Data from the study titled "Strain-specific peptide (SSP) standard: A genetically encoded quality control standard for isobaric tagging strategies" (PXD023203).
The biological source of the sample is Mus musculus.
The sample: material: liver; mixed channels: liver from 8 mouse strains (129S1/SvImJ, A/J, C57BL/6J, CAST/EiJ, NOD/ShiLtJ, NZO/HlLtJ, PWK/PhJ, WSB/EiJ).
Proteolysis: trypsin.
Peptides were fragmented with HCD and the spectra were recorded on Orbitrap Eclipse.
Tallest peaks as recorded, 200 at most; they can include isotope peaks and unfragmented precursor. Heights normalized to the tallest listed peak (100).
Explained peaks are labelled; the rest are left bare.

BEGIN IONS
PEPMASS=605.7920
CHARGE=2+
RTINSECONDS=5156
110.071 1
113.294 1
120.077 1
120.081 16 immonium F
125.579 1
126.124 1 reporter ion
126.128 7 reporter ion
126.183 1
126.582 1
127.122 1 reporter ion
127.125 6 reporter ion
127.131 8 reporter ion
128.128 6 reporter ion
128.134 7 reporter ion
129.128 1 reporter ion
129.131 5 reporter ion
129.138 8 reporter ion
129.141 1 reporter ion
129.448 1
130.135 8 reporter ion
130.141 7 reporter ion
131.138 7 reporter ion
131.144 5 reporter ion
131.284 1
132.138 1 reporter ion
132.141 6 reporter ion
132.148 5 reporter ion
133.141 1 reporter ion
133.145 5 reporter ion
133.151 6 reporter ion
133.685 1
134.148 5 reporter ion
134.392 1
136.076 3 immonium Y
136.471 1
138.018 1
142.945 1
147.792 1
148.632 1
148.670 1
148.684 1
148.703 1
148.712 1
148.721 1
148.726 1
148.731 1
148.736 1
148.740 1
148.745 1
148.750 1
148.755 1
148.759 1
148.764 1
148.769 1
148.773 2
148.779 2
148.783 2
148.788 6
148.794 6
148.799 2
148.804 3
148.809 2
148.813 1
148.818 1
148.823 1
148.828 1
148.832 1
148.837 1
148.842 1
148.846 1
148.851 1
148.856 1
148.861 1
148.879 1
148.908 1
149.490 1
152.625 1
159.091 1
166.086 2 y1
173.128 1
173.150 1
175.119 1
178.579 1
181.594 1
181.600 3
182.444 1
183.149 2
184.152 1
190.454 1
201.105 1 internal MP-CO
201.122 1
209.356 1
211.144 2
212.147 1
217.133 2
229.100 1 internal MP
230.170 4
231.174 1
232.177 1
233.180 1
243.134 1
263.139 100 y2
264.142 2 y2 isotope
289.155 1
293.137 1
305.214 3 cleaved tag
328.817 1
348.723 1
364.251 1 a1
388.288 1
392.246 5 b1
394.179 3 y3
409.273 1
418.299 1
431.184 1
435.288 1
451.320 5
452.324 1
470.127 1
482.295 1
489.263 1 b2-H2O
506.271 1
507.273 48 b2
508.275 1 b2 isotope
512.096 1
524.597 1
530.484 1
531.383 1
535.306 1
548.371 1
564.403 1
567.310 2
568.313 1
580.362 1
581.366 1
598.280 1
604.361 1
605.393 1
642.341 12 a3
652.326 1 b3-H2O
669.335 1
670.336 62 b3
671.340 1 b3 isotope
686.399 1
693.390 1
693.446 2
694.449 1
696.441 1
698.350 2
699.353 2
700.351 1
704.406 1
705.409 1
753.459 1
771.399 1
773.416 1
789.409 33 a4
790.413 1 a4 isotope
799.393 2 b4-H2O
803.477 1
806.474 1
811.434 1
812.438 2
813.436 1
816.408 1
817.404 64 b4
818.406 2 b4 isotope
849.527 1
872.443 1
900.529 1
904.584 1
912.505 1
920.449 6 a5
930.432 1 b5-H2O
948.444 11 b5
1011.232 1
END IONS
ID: [TMTpro]-SDYFMPF
Confidence in the match: very strong, 99%
Other possibilities: none in contention
Molecular formula: C52[13C]7H80N8[15N]2O15S | Calculated mass: 1209.5701 Da | Mass error: -0.5 ppm | Bonds covered: 6 of 6 | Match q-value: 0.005 | Measured neutral mass: 1209.569 Da | Residues the ladder does not order: none